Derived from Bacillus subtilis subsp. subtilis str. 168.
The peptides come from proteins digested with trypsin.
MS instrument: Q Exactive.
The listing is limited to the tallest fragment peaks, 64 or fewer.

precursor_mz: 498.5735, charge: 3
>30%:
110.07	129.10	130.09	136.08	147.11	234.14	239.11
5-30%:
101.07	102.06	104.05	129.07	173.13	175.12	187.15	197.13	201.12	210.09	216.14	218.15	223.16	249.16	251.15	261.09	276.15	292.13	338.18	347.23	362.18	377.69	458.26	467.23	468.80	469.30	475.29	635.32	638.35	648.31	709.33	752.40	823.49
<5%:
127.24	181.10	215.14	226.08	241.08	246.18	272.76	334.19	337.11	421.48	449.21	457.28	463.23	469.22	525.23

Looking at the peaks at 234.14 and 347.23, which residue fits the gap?
Gap of 113.09 observed, consistent with residue mass 113.08 for leucine or isoleucine (L/I).

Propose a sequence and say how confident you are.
{"HTVEQNM(ox)YQLSK": "99%"}

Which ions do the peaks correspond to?
101.07 imm. Q | 102.06 imm. E | 104.05 imm. M | 110.07 imm. H | 129.10 y1-H2O | 130.09 y1-NH3 | 136.08 imm. Y | 147.11 y1 | 173.13 internal-TV-CO | 201.12 internal-TV | 216.14 y2-H2O | 234.14 y2 | 239.11 b2 | 292.13 internal-YQ | 338.18 b3 | 347.23 y3 | 449.21 b4-H2O | 457.28 y4-H2O | 458.26 y4-NH3 | 467.23 b4 | 475.29 y4 | 638.35 y5 | 709.33 b6

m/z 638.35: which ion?
Ion: y5. m/z: 638.35. Corresponds to the last 5 residues (YQLSK), charge 1+.

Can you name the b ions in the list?
b2, b3, b4 and b6.

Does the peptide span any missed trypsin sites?
No, none.